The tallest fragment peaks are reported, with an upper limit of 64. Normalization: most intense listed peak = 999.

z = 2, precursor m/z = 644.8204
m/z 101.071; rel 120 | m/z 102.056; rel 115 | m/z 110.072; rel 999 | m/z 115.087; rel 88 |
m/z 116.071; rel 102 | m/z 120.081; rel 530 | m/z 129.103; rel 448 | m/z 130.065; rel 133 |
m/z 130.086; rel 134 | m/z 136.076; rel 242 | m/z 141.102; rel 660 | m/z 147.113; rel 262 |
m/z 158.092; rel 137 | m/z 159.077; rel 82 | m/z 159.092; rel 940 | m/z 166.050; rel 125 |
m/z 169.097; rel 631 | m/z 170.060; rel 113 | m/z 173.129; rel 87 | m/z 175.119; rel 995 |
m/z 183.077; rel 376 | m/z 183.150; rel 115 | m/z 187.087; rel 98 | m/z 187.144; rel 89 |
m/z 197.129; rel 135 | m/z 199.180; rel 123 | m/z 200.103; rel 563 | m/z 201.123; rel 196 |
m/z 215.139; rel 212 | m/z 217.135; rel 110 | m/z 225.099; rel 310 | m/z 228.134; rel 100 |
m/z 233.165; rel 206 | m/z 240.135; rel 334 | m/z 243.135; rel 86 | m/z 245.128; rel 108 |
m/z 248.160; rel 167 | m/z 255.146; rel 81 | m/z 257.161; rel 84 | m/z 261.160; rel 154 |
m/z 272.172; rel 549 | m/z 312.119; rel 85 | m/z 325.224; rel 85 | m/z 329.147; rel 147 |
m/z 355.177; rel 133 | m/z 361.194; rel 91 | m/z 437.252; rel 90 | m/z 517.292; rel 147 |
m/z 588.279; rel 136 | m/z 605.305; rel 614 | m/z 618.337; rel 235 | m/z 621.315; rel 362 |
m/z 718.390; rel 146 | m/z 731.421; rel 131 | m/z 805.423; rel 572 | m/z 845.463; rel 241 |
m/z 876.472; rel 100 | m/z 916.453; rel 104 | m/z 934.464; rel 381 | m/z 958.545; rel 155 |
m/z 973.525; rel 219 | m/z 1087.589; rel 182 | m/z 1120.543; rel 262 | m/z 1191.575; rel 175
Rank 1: PAWESLPFADR
Estimated probability: 99%
Intensity explained: 44%
Cleavages seen: 7 of 10
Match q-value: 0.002
Protein match: Multifunctional fusion protein (NCU03076, Q7SDT4)
Residues: 146-156
Organism: Neurospora crassa
Observed mass: 1287.626 Da
Order not shown by the fragments: P7-D10
Annotated peaks:
102.056  imm E
120.081  imm F
141.102  a2
158.092  y1-NH3
159.092  imm W
169.097  b2
173.129  int. SL-CO
175.119  y1
201.123  int. SL
217.135  int. PF-CO
245.128  int. PF
355.177  b3
588.279  y5-NH3
605.305  y5
718.390  y6
805.423  y7
916.453  y8-H2O
934.464  y8
1120.543  y9
1191.575  y10

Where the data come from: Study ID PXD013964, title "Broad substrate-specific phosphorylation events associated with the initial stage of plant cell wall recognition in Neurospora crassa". Taxon: Neurospora crassa. The digestion used trypsin. The instrument was Q Exactive.